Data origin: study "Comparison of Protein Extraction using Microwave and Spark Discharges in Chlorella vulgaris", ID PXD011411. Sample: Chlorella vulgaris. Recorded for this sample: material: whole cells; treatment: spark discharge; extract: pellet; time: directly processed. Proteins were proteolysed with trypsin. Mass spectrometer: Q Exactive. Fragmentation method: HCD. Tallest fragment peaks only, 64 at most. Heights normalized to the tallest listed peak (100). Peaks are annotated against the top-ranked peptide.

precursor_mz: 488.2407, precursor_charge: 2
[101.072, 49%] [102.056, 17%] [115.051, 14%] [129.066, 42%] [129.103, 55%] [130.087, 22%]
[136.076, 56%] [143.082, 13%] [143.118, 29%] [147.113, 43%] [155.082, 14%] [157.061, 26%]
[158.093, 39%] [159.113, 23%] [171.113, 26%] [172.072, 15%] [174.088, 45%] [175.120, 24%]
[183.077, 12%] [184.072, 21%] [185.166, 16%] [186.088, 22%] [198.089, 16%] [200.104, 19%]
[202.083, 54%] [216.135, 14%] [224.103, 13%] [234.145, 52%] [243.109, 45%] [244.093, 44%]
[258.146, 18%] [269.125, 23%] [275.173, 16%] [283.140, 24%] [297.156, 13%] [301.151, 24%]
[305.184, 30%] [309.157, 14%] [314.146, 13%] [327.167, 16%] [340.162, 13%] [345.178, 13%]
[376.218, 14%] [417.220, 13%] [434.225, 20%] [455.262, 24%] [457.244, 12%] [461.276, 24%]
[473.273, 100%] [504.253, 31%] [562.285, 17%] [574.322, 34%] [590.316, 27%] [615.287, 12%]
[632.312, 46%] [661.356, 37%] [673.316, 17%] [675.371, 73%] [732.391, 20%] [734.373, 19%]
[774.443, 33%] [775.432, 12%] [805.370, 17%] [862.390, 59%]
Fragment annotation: 147.113 -> y(1) | 234.145 -> y(2) | 434.225 -> y(4) | 562.285 -> y(5) | 805.370 -> y(7) | 862.390 -> y(8) | 171.113 -> b(2) | 129.103 -> y(1)-H2O | 130.087 -> y(1)-NH3 | 216.135 -> y(2)-H2O | 345.178 -> y(3)-H2O | 673.316 -> y(6)-NH3 | 143.118 -> a(2) | 258.146 -> a(3) | 101.072 -> immonium Q | 102.056 -> immonium E
Leading candidate: LGDQQAESK
Estimated confidence: confident
Modifications: none
Calculated mass: 974.4669 Da
Precursor error: -0.0 ppm
Intensity explained: 27%
Cleavages seen: 6 of 8
Protein: ATP synthase subunit beta (D9Q98_001519, A0A9D4U118)
Protein's organism: Chlorella vulgaris
Likely interfering peptide: NSVTTPTQK, 2+, precursor 488.26. Ions: 202.083 -> b(2) | 275.173 -> y(2) | 301.151 -> b(3) | 376.218 -> y(3) | 473.273 -> y(4) | 574.322 -> y(5) | 675.371 -> y(6)